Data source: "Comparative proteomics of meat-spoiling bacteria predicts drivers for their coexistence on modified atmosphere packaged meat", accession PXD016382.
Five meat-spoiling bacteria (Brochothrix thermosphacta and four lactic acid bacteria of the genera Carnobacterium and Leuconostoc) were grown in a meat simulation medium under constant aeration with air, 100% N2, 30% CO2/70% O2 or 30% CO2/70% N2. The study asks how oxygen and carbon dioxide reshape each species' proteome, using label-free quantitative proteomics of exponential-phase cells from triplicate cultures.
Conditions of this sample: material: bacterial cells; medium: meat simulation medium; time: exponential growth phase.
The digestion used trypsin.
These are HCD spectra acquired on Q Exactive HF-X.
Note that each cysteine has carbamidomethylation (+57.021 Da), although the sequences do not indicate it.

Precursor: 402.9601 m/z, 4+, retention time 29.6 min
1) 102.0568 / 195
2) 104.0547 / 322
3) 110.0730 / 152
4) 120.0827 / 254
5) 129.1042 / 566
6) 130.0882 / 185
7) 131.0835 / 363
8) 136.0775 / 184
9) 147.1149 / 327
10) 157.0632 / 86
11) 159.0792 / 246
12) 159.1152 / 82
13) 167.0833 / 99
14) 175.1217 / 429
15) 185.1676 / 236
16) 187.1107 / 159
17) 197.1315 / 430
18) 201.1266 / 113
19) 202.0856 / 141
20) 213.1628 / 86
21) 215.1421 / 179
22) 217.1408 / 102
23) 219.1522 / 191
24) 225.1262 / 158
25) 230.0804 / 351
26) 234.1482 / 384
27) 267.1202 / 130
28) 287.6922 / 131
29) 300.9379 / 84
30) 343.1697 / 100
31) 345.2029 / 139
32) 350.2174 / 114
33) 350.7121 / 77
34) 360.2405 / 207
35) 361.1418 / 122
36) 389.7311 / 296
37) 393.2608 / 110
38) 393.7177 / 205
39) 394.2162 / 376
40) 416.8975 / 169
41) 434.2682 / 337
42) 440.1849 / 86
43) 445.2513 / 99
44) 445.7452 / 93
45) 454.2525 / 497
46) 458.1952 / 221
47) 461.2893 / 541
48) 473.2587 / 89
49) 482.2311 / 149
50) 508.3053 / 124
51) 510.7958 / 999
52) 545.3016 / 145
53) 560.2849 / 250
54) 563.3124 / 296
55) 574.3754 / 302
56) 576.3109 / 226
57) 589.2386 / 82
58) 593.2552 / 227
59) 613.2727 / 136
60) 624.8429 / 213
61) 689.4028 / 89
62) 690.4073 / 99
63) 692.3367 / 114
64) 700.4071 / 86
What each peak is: 175.1217 (y1), 508.3053 (y4), 389.7311 (y6++), 454.2525 (y7++), 510.7958 (y8++), 576.3109 (y9++), 624.8429 (y10++), 416.8975 (y10+++), 159.0792 (b2), 361.1418 (b4), 458.1952 (b5), 589.2386 (b6), 445.2513 (y7-H2O++), 445.7452 (y7-NH3++), 440.1849 (b5-H2O), 131.0835 (a2), 102.0568 (imm E), 104.0547 (imm M), 110.0730 (imm H)
ID: SASDPMLENRPVHR
Probability: 99%
Mods: none; Formula: C66H109N23O22S; Calculated monoisotopic mass: 1607.7838 Da; Bonds covered: 8 of 13; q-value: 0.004; Protein: ATP synthase gamma chain (atpG, A0A1D2LG36); Protein positions: 61-74; Cleavage: one end was not made by the enzyme